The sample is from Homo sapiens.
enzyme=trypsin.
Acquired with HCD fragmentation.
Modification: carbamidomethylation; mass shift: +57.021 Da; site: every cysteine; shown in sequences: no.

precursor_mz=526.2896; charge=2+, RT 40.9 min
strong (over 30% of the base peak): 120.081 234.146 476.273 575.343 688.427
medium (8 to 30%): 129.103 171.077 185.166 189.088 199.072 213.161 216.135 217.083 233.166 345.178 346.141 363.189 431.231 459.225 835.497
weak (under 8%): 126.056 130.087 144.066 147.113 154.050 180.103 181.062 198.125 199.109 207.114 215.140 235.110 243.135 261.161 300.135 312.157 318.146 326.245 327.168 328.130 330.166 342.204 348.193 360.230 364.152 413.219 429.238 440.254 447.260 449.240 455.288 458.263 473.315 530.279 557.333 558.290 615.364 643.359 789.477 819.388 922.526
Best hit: ESFIVLESK (high)
Modifications: none; Chemical formula: C48H78N10O16; Theoretical neutral mass: 1050.5597 Da; Error: +4.7 ppm; Explained intensity: 88%; Cleavages seen: 8 of 8; Protein: Vitrin (VIT, Q6UXI7); Species: Homo sapiens; Precursor neutral mass: 1050.565 Da; Order not fixed by the main ion series: none
Fragment matches:
- y1, 147.113
- y2, 234.146
- y3, 363.189
- y4, 476.273
- y5, 575.343
- y6, 688.427
- y7, 835.497
- y8, 922.526
- b2, 217.083
- b3, 364.152
- y1-H2O, 129.103
- y1-NH3, 130.087
- y2-H2O, 216.135
- y3-H2O, 345.178
- y4-H2O, 458.263
- y5-H2O, 557.333
- b2-H2O, 199.072
- b3-H2O, 346.141
- b4-H2O, 459.225
- b5-H2O, 558.290
- a2, 189.088
- int IV-CO, 185.166
- int SF-CO, 207.114
- int IV, 213.161
- int LE-CO, 215.140
- int FI-CO, 233.166
- int SF, 235.110
- int LE, 243.135
- int FI, 261.161
- int LES-H2O, 312.157
- int IVL, 326.245
- int LES, 330.166
- int VLE, 342.204
- int SFI, 348.193
- int FIV, 360.230
- int VLES, 429.238
- int SFIV, 447.260
- int IVLE, 455.288
- int FIVL, 473.315
- imm. F, 120.081